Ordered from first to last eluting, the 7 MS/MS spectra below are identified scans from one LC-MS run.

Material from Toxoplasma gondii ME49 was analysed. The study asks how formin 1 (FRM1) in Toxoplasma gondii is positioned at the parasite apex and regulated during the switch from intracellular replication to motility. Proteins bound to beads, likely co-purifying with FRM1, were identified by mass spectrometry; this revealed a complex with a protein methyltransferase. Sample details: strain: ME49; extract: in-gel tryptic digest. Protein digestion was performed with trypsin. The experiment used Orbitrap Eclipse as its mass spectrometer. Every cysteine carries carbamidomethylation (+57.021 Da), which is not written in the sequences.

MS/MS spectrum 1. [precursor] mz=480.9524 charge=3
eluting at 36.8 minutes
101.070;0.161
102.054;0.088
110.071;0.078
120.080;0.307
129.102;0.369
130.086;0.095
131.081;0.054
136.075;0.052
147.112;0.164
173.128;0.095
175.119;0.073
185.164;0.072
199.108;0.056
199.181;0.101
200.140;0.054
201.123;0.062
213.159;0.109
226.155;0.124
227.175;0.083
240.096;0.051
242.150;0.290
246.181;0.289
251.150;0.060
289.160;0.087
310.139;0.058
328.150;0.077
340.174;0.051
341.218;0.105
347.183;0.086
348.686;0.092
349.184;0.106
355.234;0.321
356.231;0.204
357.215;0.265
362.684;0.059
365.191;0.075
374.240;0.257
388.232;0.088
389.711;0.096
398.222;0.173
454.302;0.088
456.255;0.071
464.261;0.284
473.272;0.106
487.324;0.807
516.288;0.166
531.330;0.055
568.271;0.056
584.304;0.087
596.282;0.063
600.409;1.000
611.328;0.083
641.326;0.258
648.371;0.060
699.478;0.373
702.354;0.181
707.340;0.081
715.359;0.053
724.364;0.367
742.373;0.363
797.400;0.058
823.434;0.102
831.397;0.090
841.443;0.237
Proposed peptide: KPTEQGTVLLQVK
Confidence: 0.99
Alternative assignments: none found
Chemical formula: C64H113N17O20; Monoisotopic mass: 1439.8348 Da; Bond coverage: 9 of 12; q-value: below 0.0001; Precursor neutral mass: 1439.835 Da
Fragment assignments:
* 101.070 = imm. Q
* 102.054 = imm. E
* 129.102 = y1-H2O
* 130.086 = y1-NH3
* 147.112 = y1
* 173.128 = int(TV-CO)
* 185.164 = int(VL-CO)
* 199.108 = int(PT)
* 199.181 = int(LL-CO)
* 201.123 = int(TV)
* 213.159 = int(VL)
* 226.155 = b2
* 227.175 = int(LL)
* 242.150 = int(LQ)
* 246.181 = y2
* 310.139 = int(PTE-H2O)
* 328.150 = int(PTE)
* 341.218 = int(LQV)
* 355.234 = int(LLQ)
* 356.231 = y3-H2O
* 357.215 = y3-NH3
* 362.684 = b7-H2O^2
* 374.240 = y3
* 454.302 = int(VLLQ)
* 487.324 = y4
* 584.304 = b5
* 600.409 = y5
* 641.326 = b6
* 699.478 = y6
* 724.364 = b7-H2O
* 742.373 = b7
* 823.434 = b8-H2O
* 841.443 = b8

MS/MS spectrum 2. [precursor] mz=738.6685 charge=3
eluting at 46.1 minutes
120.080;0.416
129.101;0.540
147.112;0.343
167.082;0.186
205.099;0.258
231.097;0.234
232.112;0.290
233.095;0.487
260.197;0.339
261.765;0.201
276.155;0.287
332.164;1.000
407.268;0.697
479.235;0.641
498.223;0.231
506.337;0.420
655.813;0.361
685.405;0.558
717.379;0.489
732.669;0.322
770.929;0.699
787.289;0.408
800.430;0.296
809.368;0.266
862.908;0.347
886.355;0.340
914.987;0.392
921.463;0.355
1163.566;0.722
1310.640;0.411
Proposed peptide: QMTEAEDVFGSTNSPTKDEK
Confidence: 0.90
Alternative assignments: none found
Chemical formula: C91H144N24O38S; Monoisotopic mass: 2212.9794 Da; Bond coverage: 6 of 19; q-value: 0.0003; Precursor neutral mass: 2212.984 Da
Fragment assignments:
* 120.080 = imm. F
* 129.101 = y1-H2O
* 147.112 = y1
* 232.112 = a2
* 276.155 = y2
* 655.813 = y12^2
* 717.379 = y6
* 732.669 = prec-H2O^3
* 787.289 = b7-H2O
* 862.908 = y16^2
* 886.355 = b8-H2O
* 1163.566 = y11
* 1310.640 = y12

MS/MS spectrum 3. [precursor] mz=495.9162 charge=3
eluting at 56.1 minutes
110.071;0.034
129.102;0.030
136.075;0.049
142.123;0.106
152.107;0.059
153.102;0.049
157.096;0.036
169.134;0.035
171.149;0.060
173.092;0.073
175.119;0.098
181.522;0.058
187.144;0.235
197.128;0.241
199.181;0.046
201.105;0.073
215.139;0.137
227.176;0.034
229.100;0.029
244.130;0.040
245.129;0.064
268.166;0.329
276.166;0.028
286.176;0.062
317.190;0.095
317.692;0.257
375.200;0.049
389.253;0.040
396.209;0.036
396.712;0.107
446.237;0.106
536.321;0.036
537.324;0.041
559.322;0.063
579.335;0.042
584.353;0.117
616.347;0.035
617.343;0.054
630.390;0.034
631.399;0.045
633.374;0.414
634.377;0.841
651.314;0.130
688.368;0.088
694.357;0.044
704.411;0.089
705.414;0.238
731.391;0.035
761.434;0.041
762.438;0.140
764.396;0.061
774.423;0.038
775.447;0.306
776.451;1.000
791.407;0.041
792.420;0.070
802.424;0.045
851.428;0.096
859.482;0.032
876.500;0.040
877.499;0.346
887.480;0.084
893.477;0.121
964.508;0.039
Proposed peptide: SPAEHLYELAAER
Confidence: 0.90
Alternative assignments: none found
Chemical formula: C65H100N18O22; Monoisotopic mass: 1484.7260 Da; Bond coverage: 7 of 12; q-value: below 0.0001; Precursor neutral mass: 1484.727 Da
Fragment assignments:
* 110.071 = imm. H
* 136.075 = imm. Y
* 157.096 = a2
* 175.119 = y1
* 375.200 = y3
* 446.237 = y4
* 559.322 = y5
* 688.368 = y6
* 851.428 = y7
* 964.508 = y8

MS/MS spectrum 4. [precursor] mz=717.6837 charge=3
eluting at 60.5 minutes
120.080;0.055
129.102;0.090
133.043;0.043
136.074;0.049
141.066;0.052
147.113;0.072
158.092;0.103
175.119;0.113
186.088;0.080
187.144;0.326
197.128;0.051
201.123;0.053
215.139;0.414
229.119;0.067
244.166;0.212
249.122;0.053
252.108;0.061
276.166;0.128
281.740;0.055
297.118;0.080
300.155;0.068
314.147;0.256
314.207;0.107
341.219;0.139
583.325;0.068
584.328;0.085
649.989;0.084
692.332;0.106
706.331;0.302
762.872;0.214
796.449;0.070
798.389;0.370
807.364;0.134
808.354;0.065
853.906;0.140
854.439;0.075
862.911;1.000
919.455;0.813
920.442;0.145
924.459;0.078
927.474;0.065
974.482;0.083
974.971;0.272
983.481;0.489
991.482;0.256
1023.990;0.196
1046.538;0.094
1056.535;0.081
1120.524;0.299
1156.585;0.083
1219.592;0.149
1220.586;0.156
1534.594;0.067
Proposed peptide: NAQIEALSSEREEFAAETR
Confidence: 0.90
Alternative assignments: none found
Chemical formula: C89H143N27O35; Monoisotopic mass: 2150.0240 Da; Bond coverage: 8 of 18; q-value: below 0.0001; Precursor neutral mass: 2150.029 Da
Fragment assignments:
* 120.080 = imm. F
* 158.092 = a2
* 175.119 = y1
* 186.088 = b2
* 201.123 = int(LS)
* 276.166 = y2
* 297.118 = b3-NH3
* 314.147 = b3
* 706.331 = y12^2
* 762.872 = y13^2
* 798.389 = y14^2
* 853.906 = y15-H2O^2
* 862.911 = y15^2
* 919.455 = y16^2
* 974.482 = y17-H2O^2
* 974.971 = y17-NH3^2
* 983.481 = y17^2

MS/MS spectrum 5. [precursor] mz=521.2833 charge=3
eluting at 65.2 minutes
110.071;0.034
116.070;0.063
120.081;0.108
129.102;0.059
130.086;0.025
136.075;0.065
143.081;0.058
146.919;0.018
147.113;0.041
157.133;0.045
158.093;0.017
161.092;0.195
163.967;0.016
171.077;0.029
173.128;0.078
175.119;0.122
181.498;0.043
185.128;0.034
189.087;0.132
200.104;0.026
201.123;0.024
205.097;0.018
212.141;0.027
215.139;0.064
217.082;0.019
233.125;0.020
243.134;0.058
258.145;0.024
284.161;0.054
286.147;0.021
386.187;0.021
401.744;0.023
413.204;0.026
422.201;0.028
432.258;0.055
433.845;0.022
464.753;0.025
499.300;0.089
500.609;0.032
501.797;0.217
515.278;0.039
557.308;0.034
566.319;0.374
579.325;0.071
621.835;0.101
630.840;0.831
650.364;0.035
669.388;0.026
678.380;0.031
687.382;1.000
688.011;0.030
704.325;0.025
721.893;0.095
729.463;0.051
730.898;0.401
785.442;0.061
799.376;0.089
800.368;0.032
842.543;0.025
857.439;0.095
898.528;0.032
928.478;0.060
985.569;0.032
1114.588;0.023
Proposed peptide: TSLEESLFRPVQR
Confidence: 0.99
Alternative assignments: none found
Chemical formula: C68H112N20O22; Monoisotopic mass: 1560.8260 Da; Bond coverage: 7 of 12; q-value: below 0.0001; Precursor neutral mass: 1560.828 Da
Fragment assignments:
* 120.081 = imm. F
* 158.093 = y1-NH3
* 161.092 = a2
* 171.077 = b2-H2O
* 173.128 = int(SL-CO)
* 175.119 = y1
* 189.087 = b2
* 201.123 = int(SL)
* 215.139 = int(LE-CO)
* 217.082 = int(ES)
* 243.134 = int(LE)
* 284.161 = b3-H2O
* 413.204 = b4-H2O
* 499.300 = y4
* 501.797 = y8^2
* 515.278 = prec-H2O^3
* 557.308 = y9-H2O^2
* 566.319 = y9^2
* 621.835 = y10-H2O^2
* 630.840 = y10^2
* 678.380 = y11-H2O^2
* 687.382 = y11^2
* 721.893 = y12-H2O^2
* 730.898 = y12^2
* 785.442 = y6-NH3
* 898.528 = y7-NH3
* 985.569 = y8-NH3

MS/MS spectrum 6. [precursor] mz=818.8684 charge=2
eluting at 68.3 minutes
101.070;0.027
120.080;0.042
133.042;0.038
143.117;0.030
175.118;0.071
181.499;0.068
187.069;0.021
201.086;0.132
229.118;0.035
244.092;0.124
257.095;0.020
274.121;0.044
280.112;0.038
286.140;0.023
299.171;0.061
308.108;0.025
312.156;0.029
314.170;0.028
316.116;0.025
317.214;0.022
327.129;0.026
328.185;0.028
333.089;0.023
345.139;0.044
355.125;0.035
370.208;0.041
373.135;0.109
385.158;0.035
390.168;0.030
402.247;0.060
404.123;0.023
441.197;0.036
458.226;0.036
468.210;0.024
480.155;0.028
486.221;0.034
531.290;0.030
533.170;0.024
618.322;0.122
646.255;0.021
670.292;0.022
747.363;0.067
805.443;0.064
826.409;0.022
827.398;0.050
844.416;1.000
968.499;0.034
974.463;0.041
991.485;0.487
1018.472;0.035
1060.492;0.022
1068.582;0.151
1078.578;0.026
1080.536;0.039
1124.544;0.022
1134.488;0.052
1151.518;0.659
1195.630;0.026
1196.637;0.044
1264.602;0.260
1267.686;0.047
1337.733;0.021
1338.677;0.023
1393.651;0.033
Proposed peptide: GDAELCFPESENLR
Confidence: 0.99
Alternative assignments: none found
Chemical formula: C68H105N19O26S; Monoisotopic mass: 1635.7199 Da; Bond coverage: 10 of 13; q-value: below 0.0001; Precursor neutral mass: 1635.722 Da
Fragment assignments:
* 120.080 = imm. F
* 133.042 = imm. C(cam)
* 175.118 = y1
* 201.086 = int(AE)
* 244.092 = b3
* 274.121 = int(LC)
* 280.112 = int(CF-CO)
* 308.108 = int(CF)
* 314.170 = int(AEL)
* 316.116 = int(DAE)
* 345.139 = a4
* 355.125 = b4-H2O
* 373.135 = b4
* 402.247 = y3
* 458.226 = a5
* 468.210 = b5-H2O
* 486.221 = b5
* 531.290 = y4
* 618.322 = y5
* 646.255 = b6
* 747.363 = y6
* 826.409 = y7-H2O
* 827.398 = y7-NH3
* 844.416 = y7
* 974.463 = y8-NH3
* 991.485 = y8
* 1134.488 = y9-NH3
* 1151.518 = y9
* 1264.602 = y10
* 1393.651 = y11

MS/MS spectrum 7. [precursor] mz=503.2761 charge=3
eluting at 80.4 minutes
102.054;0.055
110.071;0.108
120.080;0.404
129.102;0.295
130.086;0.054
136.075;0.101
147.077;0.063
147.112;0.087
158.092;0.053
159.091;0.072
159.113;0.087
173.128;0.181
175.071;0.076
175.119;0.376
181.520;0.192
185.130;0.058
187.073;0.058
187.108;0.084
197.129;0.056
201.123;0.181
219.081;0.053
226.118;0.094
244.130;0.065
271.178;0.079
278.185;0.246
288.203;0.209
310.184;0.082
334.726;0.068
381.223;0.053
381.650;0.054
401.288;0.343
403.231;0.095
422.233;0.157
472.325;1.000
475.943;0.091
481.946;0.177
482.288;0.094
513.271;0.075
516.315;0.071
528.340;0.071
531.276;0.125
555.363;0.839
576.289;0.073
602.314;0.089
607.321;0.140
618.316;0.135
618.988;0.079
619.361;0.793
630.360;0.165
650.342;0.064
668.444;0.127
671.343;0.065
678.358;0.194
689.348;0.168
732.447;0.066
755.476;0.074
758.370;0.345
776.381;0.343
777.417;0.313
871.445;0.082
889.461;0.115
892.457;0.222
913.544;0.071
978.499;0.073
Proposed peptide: SSDKLSASLM(ox)ALLR
Confidence: 0.99
Alternative assignments: none found
Chemical formula: C63H114N18O22S; Monoisotopic mass: 1506.8076 Da; Bond coverage: 10 of 13; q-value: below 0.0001; Precursor neutral mass: 1506.806 Da
Fragment assignments:
* 147.077 = a2
* 158.092 = y1-NH3
* 173.128 = int(LS-CO)
* 175.071 = b2
* 175.119 = y1
* 185.130 = int(AL)
* 201.123 = int(LS)
* 219.081 = int(M(ox)A)
* 244.130 = int(DK)
* 271.178 = y2-NH3
* 278.185 = y5-CH4SO^2
* 288.203 = y2
* 310.184 = y5^2
* 401.288 = y3
* 472.325 = y4
* 481.946 = prec-CH4SO^3
* 513.271 = b5-H2O
* 531.276 = b5
* 555.363 = y5-CH4SO
* 618.316 = b6
* 619.361 = y5
* 668.444 = y6-CH4SO
* 671.343 = b7-H2O
* 689.348 = b7
* 732.447 = y6
* 755.476 = y7-CH4SO
* 758.370 = b8-H2O
* 776.381 = b8
* 889.461 = b9
* 913.544 = y9-CH4SO